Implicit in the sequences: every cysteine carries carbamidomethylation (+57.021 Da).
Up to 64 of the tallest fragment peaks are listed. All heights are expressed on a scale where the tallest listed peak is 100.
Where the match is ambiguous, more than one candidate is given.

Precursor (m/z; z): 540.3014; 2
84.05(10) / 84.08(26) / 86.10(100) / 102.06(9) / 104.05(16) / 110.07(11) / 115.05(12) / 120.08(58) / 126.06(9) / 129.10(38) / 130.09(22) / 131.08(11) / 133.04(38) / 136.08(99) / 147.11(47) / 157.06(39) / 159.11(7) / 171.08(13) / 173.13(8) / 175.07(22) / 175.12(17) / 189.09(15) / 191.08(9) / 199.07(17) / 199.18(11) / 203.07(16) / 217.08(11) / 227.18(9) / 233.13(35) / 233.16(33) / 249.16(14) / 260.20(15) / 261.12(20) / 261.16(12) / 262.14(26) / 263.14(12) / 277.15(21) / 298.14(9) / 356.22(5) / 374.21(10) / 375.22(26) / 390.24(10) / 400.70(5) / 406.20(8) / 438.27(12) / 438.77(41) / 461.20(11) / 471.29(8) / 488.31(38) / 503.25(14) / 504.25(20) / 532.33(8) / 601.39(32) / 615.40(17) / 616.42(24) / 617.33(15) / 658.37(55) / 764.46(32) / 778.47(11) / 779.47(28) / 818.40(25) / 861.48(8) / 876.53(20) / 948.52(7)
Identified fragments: 84.05 -> immonium E-H2O; 84.08 -> immonium K-NH3; 86.10 -> immonium L/I; 102.06 -> a(1); 129.10 -> y(1)-H2O; 130.09 -> y(1)-NH3; 136.08 -> immonium Y; 147.11 -> y(1); 189.09 -> a(2); 199.07 -> b(2)-H2O; 217.08 -> b(2); 262.14 -> y(2); 298.14 -> b(3)-H2O; 375.22 -> y(3); 390.24 -> int. YLL; 461.20 -> b(4)-H2O; 488.31 -> y(4); 601.39 -> y(5); 764.46 -> y(6)
Peptide matches:
- ESVYLLLDK: near certain, 99%
Modified residues: none
Chemical formula: C50H82N10O16
Precursor error: -2.6 ppm
Share of listed intensity explained: 42%
Bonds covered: 7 of 8
Observed mass: 1078.588 Da

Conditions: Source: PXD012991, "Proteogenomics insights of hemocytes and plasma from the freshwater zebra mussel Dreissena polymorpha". Organism of origin: Dreissena polymorpha. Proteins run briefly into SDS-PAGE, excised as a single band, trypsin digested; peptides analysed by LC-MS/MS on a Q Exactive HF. The digest was prepared with trypsin.